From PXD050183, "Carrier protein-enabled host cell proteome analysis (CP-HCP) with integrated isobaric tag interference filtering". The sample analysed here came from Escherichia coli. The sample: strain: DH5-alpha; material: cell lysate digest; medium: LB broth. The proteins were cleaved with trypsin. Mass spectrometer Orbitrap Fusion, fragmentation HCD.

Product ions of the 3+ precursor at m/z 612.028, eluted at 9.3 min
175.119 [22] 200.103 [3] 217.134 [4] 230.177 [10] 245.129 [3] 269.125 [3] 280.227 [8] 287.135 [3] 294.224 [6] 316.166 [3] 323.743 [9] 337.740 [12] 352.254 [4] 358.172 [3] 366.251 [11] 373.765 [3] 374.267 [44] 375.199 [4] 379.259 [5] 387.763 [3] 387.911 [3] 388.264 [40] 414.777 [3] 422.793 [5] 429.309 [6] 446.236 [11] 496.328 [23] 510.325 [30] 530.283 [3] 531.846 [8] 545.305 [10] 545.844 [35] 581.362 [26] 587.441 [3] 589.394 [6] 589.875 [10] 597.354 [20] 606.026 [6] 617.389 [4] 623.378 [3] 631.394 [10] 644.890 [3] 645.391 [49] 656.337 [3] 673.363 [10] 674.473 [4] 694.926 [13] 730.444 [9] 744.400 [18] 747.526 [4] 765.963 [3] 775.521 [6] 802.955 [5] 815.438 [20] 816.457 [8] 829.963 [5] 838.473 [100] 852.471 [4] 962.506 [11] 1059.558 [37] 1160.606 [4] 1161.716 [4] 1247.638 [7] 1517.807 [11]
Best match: [+229.1629]-K[+229.1629]STPFAAQVAAER - 99%
Modified residues: a TMT 6/10/11-plex tag on the N-terminus and a TMT 6/10/11-plex tag on K1; Molecular formula: C76[13C]8H138N20[15N]2O23; Monoisotopic mass: 1833.0514 Da; Intensity explained: 57%; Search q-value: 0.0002; Precursor neutral mass: 1833.062 Da
Labelled peaks:
175.119 [22] [y1] 200.103 [3] [int AQ] 217.134 [4] [int PF-28] 230.177 [10] [?] 245.129 [3] [int PF] 269.125 [3] [?] 280.227 [8] [?] 287.135 [3] [y2-17] 294.224 [6] [b1^2] 316.166 [3] [int PFA] 323.743 [9] [?] 337.740 [12] [b2^2] 352.254 [4] [?] 358.172 [3] [y3-17] 366.251 [11] [?] 373.765 [3] [?] 374.267 [44] [?] 375.199 [4] [y3] 379.259 [5] [b3-18^2] 387.763 [3] [?] 387.911 [3] [?] 388.264 [40] [b3^2] 414.777 [3] [?] 422.793 [5] [?] 429.309 [6] [?] 446.236 [11] [y4] 496.328 [23] [?] 510.325 [30] [b5^2] 530.283 [3] [y10^2] 531.846 [8] [?] 545.305 [10] [y5] 545.844 [35] [b6^2] 581.362 [26] [b7^2] 587.441 [3] [b1] 589.394 [6] [?] 589.875 [10] [?] 597.354 [20] [?] 606.026 [6] [prec-18^3] 617.389 [4] [?] 623.378 [3] [?] 631.394 [10] [?] 644.890 [3] [?] 645.391 [49] [b8^2] 656.337 [3] [y6-17] 673.363 [10] [y6] 674.473 [4] [b2] 694.926 [13] [b9^2] 730.444 [9] [b10^2] 744.400 [18] [y7] 747.526 [4] [a3] 765.963 [3] [b11^2] 775.521 [6] [b3] 802.955 [5] [?] 815.438 [20] [y8] 816.457 [8] [?] 829.963 [5] [?] 838.473 [100] [?] 852.471 [4] [?] 962.506 [11] [y9] 1059.558 [37] [y10] 1160.606 [4] [y11] 1161.716 [4] [b7] 1247.638 [7] [y12] 1517.807 [11] [?]